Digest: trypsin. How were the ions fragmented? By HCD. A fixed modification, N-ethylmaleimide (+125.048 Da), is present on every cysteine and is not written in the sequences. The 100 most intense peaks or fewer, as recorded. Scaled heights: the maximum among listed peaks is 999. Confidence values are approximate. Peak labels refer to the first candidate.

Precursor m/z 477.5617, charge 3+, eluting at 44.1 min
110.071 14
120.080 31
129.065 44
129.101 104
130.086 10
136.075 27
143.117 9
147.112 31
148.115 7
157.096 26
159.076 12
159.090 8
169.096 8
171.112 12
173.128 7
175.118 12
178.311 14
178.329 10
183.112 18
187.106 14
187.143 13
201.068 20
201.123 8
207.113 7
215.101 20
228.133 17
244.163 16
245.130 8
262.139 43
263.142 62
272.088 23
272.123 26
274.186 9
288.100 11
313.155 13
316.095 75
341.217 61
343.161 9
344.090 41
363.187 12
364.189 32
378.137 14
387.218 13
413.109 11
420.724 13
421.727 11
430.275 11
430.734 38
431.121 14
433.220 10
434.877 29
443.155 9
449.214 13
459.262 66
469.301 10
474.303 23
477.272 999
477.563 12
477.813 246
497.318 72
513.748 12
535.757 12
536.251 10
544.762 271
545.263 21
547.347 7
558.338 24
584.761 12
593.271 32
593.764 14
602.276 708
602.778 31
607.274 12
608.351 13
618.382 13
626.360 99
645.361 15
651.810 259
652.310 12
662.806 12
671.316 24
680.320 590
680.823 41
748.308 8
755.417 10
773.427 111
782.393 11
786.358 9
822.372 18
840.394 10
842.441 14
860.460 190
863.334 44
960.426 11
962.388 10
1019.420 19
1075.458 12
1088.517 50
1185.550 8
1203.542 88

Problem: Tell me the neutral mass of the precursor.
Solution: Mass (neutral) 1429.663 Da, computed as (m/z − 1.00728) × 3.

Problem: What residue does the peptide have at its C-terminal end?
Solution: Lysine [K].

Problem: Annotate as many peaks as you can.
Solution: 120.080 [imm(F)] | 129.065 [b2] | 129.101 [y1-H2O] | 130.086 [y1-NH3] | 147.112 [y1] | 148.115 [y1 13C] | 157.096 [internal-GV] | 171.112 [y3++] | 187.106 [internal-VD-CO] | 215.101 [internal-VD] | 228.133 [b3] | 244.163 [y2] | 272.123 [internal-GVD] | 288.100 [internal-CS-CO] | 316.095 [internal-CS] | 341.217 [y3] | 343.161 [b4] | 344.090 [internal-DC] | 387.218 [y6++] | 413.109 [internal-DCS-H2O] | 430.734 [y7++] | 431.121 [internal-DCS] | 433.220 [internal-FER] | 434.877 [y10+++] | 443.155 [internal-VDC] | 477.563 [prec+++] | 497.318 [y4] | 535.757 [y8-H2O++] | 536.251 [y8-NH3++] | 544.762 [y8++] | 545.263 [y8++ 13C] | 593.271 [y9-H2O++] | 593.764 [y9-NH3++] | 602.276 [y9++] | 602.778 [y9++ 13C] | 608.351 [y5-H2O] | 626.360 [y5] | 651.810 [y10++] | 652.310 [y10++ 13C] | 671.316 [y11-H2O++] | 680.320 [y11++] | 680.823 [y11++ 13C] | 755.417 [y6-H2O] | 773.427 [y6] | 860.460 [y7] | 1088.517 [y8] | 1203.542 [y9]

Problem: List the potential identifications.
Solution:
#1 AGVDCSFERPPK, 99%